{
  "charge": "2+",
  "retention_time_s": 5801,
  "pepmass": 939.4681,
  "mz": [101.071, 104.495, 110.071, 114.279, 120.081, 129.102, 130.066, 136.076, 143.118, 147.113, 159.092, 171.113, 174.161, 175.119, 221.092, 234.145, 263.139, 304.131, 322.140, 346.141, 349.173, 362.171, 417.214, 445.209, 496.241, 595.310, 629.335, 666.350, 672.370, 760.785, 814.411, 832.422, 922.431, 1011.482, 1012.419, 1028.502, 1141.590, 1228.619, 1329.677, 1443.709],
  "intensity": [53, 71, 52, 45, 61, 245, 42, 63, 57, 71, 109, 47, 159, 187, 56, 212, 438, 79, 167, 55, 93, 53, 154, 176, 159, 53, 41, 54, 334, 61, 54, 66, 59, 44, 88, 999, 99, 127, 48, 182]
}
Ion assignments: 175.119 -> y1+ +R | 672.370 -> y6+ | 1028.502 -> y10+ | 1141.590 -> y11+ +L | 1329.677 -> y13+ +ST | 1443.709 -> y15+ +GG | 221.092 -> b2+ +GY | 322.140 -> b3+ +T | 445.209 -> y4-NH3+ | 1011.482 -> y10-NH3+ | 304.131 -> b3-H2O+ | 417.214 -> b4-H2O+ | 832.422 -> b9-H2O+ | 143.118 -> int(LG-CO) | 171.113 -> int(LG) | 136.076 -> imm(Y)
Peptide matches:
* GYTLGGSTLPGSDPIEASR (0.90)
Mods: none | Formula: C80H128N22O30 | Precursor error: +2.6 ppm | Explained intensity: 53% | Bond coverage: 8 of 18 | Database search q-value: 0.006 | Measured neutral mass: 1876.922 Da | Order taken from the database: G1-Y2, S7-T8, P10-D13, P14-S18

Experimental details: Sample details: organism: Phelipanche ramosa; material: seeds. The protein sample was treated with trypsin for digestion. Instrument = Orbitrap Exploris 240; fragmentation = HCD.